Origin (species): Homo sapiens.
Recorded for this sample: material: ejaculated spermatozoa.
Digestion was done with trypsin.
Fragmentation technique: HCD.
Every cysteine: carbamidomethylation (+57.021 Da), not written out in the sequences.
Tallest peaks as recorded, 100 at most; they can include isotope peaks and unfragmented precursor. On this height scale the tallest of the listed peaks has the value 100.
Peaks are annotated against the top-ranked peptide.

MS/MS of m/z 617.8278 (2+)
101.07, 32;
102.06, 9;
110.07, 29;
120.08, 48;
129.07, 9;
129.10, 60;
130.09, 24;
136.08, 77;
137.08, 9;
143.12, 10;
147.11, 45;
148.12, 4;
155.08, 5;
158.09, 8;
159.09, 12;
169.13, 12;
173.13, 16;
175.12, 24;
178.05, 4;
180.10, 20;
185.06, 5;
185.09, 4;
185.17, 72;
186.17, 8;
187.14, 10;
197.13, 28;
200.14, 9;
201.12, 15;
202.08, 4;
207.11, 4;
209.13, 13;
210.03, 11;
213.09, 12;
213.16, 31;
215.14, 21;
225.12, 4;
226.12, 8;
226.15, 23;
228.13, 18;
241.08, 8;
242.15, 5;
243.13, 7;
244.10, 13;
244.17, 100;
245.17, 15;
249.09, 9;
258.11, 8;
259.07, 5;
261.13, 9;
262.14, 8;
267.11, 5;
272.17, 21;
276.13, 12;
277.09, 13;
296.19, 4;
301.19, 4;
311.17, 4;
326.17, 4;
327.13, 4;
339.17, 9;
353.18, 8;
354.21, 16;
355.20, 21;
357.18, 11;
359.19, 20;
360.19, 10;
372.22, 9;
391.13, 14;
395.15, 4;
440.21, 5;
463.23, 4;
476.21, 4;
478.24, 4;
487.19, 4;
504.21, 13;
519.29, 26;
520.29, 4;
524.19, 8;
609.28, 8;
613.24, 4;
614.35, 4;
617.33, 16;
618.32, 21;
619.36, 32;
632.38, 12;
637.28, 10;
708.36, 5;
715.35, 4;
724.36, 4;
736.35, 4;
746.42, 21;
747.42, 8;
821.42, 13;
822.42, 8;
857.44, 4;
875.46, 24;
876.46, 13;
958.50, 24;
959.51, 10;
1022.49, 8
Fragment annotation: y1 = 147.11 | y2 = 244.17 | y3 = 372.22 | y4 = 519.29 | y5 = 632.38 | y6 = 746.42 | y7 = 875.46 | y8 = 1022.49 | b2 = 213.16 | y1-H2O = 129.10 | y1-NH3 = 130.09 | y2-H2O = 226.15 | y3-H2O = 354.21 | y3-NH3 = 355.20 | y7-H2O = 857.44 | y8-CH4SO = 958.50 | b3-CH4SO = 296.19 | a2 = 185.17 | internal-ENI-H2O = 339.17 | internal-ENI = 357.18 | internal-M[+15.9949]EN = 391.13 | internal-LM[+15.9949]EN = 504.21 | Q immonium = 101.07 | E immonium = 102.06 | F immonium = 120.08 | y1 isotope = 148.12 | a2 isotope = 186.17 | y2 isotope = 245.17 | y4 isotope = 520.29 | y6 isotope = 747.42 | y7 isotope = 876.46 | y8-CH4SO isotope = 959.51
Proposed sequence: VLM[+15.9949]ENIFQPK
Certainty: secure
Other candidates: none
Chemical formula: C56H91N13O16S
Matched intensity: 49%
Cleavages seen: 8 of 9
Order not fixed by the main ion series: V1-L2